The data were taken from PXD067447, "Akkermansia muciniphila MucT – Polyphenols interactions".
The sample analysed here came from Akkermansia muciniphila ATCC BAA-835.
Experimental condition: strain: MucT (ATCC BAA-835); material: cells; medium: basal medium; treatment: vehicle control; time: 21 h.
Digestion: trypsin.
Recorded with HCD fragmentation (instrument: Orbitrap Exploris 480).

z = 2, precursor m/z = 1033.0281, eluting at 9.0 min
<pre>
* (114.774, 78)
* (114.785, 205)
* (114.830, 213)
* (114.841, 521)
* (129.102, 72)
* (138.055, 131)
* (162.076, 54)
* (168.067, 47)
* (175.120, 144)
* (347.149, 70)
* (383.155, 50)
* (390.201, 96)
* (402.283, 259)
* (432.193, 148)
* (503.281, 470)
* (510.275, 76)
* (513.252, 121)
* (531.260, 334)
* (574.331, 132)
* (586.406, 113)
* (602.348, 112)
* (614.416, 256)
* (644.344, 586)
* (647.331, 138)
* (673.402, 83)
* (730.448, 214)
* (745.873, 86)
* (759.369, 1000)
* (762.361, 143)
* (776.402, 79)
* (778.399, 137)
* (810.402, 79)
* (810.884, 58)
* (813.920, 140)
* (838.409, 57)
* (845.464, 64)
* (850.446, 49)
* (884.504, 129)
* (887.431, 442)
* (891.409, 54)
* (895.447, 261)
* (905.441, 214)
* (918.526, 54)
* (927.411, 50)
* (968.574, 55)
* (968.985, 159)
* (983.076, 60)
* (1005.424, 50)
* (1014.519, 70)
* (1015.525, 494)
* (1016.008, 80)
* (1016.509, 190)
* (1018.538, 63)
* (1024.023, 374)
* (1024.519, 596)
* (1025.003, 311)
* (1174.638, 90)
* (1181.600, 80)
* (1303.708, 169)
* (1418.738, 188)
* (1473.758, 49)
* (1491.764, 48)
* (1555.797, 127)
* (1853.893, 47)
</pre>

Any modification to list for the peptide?
None.

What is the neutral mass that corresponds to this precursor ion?
Evaluating 2 × (m/z − 1.00728) gives 2064.042 Da.

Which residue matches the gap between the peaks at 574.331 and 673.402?
The match is valine (V): gap 99.071, residue mass 99.068.

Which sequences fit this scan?
KFYAHDENSTAKVGDKVR
Conf.: high
Also possible: none close

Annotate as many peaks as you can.
y1 175.12; y3 402.28; b4 510.28; y5 574.33; b5 647.33; y6 673.40; b6 762.36; y14++ 778.40; y15++ 813.92; b16-H2O++ 887.43; b7 891.41; y16++ 895.45; y17++ 968.99; p-H2O++ 1024.02; p-NH3++ 1024.52; y11 1174.64; y12 1303.71; y13 1418.74; y14 1555.80

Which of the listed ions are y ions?
y1, y3, y5, y6, y11, y12, y13, y14, y15, y16 and y17.

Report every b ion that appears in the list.
b4, b5, b6 and b7.